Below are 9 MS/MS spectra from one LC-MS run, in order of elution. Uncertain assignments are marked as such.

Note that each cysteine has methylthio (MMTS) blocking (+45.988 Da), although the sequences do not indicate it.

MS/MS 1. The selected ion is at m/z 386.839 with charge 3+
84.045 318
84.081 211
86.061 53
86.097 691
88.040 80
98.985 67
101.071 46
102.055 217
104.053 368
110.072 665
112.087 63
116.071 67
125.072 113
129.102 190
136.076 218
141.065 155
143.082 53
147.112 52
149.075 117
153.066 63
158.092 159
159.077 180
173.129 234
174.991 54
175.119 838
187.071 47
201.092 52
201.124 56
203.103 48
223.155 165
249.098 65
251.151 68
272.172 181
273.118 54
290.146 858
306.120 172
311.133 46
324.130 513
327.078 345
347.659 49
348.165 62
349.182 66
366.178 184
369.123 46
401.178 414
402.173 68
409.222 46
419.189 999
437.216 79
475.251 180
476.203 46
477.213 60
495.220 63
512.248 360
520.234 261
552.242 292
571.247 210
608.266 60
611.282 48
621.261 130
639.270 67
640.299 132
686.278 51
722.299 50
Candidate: GEHIN[Deamidated]STEDR (99%)
Peak identities: y1 = 175.119 | y2 = 290.146 | y3 = 419.189 | y4 = 520.234 | y6 = 722.299 | b2 = 187.071 | b3 = 324.130 | b4 = 437.216 | b5 = 552.242 | b6 = 639.270 | y1-NH3 = 158.092 | y2-NH3 = 273.118 | y3-H2O = 401.178 | y3-H2O²⁺ = 201.092 | b3-H2O = 306.120 | b6-H2O = 621.261 | b6-H2O²⁺ = 311.133 | a2 = 159.077 | a4 = 409.222 | a6 = 611.282 | internal HI-CO = 223.155 | internal HI = 251.151 | internal HIN[Deamidated] = 366.178 | internal EHIN[Deamidated] = 495.220 | E-H2O immonium = 84.045 | L/I immonium = 86.097 | D immonium = 88.040 | E immonium = 102.055 | H immonium = 110.072 | R-NH3 immonium = 112.087

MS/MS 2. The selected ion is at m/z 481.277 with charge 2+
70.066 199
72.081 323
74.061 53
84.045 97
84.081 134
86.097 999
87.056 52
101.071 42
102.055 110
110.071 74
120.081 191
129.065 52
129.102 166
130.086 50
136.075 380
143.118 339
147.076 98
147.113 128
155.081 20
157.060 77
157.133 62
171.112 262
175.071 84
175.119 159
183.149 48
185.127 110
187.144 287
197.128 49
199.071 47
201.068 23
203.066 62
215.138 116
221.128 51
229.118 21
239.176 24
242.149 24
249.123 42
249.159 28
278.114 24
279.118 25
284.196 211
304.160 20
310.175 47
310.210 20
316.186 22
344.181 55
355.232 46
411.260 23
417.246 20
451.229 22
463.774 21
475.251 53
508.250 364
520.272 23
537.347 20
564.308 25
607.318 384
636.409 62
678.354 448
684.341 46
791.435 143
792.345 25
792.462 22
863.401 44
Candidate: GLLAVGFER (99%)
Peak identities: y1 = 175.119 | y2 = 304.160 | y3 = 451.229 | y4 = 508.250 | y5 = 607.318 | y6 = 678.354 | y7 = 791.435 | b2 = 171.112 | b3 = 284.196 | b4 = 355.232 | a2 = 143.118 | internal LA-CO = 157.133 | internal LA = 185.127 | V immonium = 72.081 | E-H2O immonium = 84.045 | L/I immonium = 86.097 | E immonium = 102.055 | F immonium = 120.081

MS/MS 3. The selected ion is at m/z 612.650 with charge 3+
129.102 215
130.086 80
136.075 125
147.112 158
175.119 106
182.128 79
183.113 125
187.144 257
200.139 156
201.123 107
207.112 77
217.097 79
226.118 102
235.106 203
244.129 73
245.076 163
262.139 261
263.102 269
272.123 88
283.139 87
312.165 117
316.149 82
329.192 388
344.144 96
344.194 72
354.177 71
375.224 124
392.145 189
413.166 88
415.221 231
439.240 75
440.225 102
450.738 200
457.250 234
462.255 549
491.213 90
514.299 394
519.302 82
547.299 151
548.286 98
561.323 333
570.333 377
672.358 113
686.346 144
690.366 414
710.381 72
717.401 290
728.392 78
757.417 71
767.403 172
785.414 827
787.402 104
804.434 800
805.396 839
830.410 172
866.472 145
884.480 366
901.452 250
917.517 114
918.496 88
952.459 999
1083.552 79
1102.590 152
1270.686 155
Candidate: K[GG]TAVVDGVFDEVSLDK (85%)
Peak identities: y1 = 147.112 | y2 = 262.139 | y3 = 375.224 | y4 = 462.255 | y5 = 561.323 | y6 = 690.366 | y7 = 805.396 | y8 = 952.459 | b2 = 344.194 | b4 = 514.299 | b6 = 728.392 | b7 = 785.414 | b8 = 884.480 | y1-H2O = 129.102 | y1-NH3 = 130.086 | y2-H2O = 244.129 | y6-H2O = 672.358 | b6-H2O = 710.381 | b7-H2O = 767.403 | b8-H2O = 866.472 | a7 = 757.417 | internal SL-H2O = 183.113 | internal SL = 201.123 | internal FD-CO = 235.106 | internal DE = 245.076 | internal FD = 263.102 | internal VDG = 272.123 | internal EVS = 316.149 | internal DEV = 344.144 | internal FDE = 392.145 | internal VSLD = 415.221 | internal VFDE = 491.213

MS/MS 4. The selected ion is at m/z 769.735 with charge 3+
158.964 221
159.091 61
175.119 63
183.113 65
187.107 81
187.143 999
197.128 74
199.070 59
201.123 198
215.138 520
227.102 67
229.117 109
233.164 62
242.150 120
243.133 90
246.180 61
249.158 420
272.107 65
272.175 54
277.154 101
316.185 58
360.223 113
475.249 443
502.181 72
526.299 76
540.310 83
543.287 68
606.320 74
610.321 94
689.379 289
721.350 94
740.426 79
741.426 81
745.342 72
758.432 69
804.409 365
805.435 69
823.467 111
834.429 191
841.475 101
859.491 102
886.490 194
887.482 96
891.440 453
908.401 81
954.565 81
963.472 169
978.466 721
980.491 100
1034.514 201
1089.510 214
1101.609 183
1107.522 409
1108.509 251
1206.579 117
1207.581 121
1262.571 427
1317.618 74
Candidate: TLTGK[Carbamyl]TITLEVESSDTIDNVK (90%)
Peak identities: y2 = 246.180 | y3 = 360.223 | y4 = 475.249 | y6 = 689.379 | y7 = 804.409 | y8 = 891.440 | y9 = 978.466 | y10 = 1107.522 | y11 = 1206.579 | b2 = 215.138 | b3 = 316.185 | b7 = 758.432 | b8 = 859.491 | b10 = 1101.609 | y10-H2O = 1089.510 | y12-H2O = 1317.618 | b2-H2O = 197.128 | b5-H2O = 526.299 | b7-H2O = 740.426 | b8-H2O = 841.475 | b9-H2O = 954.565 | a2 = 187.143 | internal EV-CO = 201.123 | internal EV = 229.117 | internal LE = 243.133 | y11 isotope = 1207.581

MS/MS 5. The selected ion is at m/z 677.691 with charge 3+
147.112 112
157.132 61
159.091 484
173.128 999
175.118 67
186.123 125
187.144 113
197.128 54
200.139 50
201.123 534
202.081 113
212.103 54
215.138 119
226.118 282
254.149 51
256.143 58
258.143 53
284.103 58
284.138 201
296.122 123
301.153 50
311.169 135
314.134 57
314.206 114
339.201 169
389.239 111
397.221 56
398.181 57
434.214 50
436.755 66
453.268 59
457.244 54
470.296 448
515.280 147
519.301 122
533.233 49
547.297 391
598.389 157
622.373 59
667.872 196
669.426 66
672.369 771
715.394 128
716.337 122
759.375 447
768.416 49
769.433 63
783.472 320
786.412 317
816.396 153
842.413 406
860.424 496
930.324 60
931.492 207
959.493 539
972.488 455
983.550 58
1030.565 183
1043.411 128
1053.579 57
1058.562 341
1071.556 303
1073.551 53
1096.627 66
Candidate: RYNLPDTVVWNPWIEK isolated at M+1 (99%)
Peak identities: y1 = 147.112 | y3 = 389.239 | y5 = 672.369 | y6 = 786.412 | y7 = 972.488 | y8 = 1071.556 | b3 = 434.214 | b4 = 547.297 | b6 = 759.375 | b7 = 860.424 | b8 = 959.493 | b9 = 1058.562 | y2-H2O = 258.143 | b7-H2O = 842.413 | a4 = 519.301 | a8 = 931.492 | a9 = 1030.565 | internal TV-CO = 173.128 | internal TV = 201.123 | internal NP = 212.103 | internal PW-CO = 256.143 | internal PW = 284.138 | internal PDT-H2O = 296.122 | internal PDT = 314.134 | internal PWI = 397.221 | internal WNP = 398.181 | W immonium = 159.091

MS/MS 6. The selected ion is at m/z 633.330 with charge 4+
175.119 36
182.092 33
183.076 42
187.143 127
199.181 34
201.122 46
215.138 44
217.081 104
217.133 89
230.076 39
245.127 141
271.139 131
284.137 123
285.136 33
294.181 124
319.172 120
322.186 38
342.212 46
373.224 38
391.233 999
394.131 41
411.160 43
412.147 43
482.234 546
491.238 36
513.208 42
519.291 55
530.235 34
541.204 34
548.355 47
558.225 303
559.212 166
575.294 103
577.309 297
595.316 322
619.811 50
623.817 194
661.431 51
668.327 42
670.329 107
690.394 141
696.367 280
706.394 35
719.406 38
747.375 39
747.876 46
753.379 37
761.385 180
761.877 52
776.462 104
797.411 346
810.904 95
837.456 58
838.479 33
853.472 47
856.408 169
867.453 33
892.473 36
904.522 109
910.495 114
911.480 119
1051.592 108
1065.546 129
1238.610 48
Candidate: VK[Glutaryl]GIDFHPTEPWVLTTLYSGR (65%)
Peak identities: y1 = 175.119 | y3 = 319.172 | y4 = 482.234 | y5 = 595.316 | y6 = 696.367 | y7 = 797.411 | y8 = 910.495 | b10 = 1238.610 | b10²⁺ = 619.811 | b11²⁺ = 668.327 | b12²⁺ = 761.385 | b13²⁺ = 810.904 | b14²⁺ = 867.453 | y5-H2O = 577.309 | y8-H2O = 892.473 | y13-NH3²⁺ = 753.379

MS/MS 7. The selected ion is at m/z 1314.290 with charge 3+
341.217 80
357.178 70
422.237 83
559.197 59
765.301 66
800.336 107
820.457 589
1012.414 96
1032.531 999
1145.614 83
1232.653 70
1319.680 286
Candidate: IQVNDDDPDPNANAANGSDEIDQLVSSLPDPSTLAGFK isolated at M+1 (50%); else IQVNDDDPDPNANAAN[Deamidated]GSDEIDQLVSSLPDPSTLAGFK (5%)
Peak identities (first sequence): y4 = 422.237 | y8 = 820.457 | y10 = 1032.531 | y11 = 1145.614 | y12 = 1232.653 | y13 = 1319.680 | b3 = 341.217 | b7 = 800.336 | b9 = 1012.414 | internal IDQ = 357.178

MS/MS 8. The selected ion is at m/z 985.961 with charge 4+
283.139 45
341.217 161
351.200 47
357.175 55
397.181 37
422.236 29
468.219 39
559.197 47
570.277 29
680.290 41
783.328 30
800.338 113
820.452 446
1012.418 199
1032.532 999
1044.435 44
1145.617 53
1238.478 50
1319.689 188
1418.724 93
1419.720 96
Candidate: IQVNDDDPDPNANAAN[Deamidated]GSDEIDQLVSSLPDPSTLAGFK (60%); else IQVNDDDPDPN[Deamidated]ANAANGSDEIDQLVSSLPDPSTLAGFK (10%); else IQVNDDDPDPNAN[Deamidated]AANGSDEIDQLVSSLPDPSTLAGFK (10%)
Peak identities (first sequence): y3 = 351.200 | y4 = 422.236 | y8 = 820.452 | y10 = 1032.532 | y11 = 1145.617 | y13 = 1319.689 | b3 = 341.217 | b5 = 570.277 | b7 = 800.338 | b9 = 1012.418 | internal PNA = 283.139 | internal IDQ = 357.175 | internal PNAN = 397.181 | internal PNANA = 468.219

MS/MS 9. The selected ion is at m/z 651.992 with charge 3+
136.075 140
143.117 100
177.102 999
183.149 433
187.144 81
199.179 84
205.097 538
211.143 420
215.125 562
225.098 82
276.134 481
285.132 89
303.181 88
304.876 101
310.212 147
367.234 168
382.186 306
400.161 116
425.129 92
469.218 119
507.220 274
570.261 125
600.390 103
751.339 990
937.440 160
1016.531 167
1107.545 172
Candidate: GFACIPLVGISVPFHSTY (90%)
Peak identities: y4 = 507.220 | y6 = 751.339 | y8 = 937.440 | y10 = 1107.545 | b2 = 205.097 | b3 = 276.134 | b4 = 425.129 | a2 = 177.102 | internal IP-CO = 183.149 | internal IP = 211.143 | internal HS = 225.098 | internal FH = 285.132 | internal PLV = 310.212 | internal PLVG = 367.234 | internal PFH = 382.186 | internal PFHS = 469.218 | Y immonium = 136.075

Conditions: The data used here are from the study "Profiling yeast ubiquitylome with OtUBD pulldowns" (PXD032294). The sample originates from Saccharomyces cerevisiae. Experimental condition: material: whole cell lysate, affinity pulldown eluate; medium: YPD; time: mid-exponential phase. The digesting enzyme was trypsin. Instrument used: Q Exactive.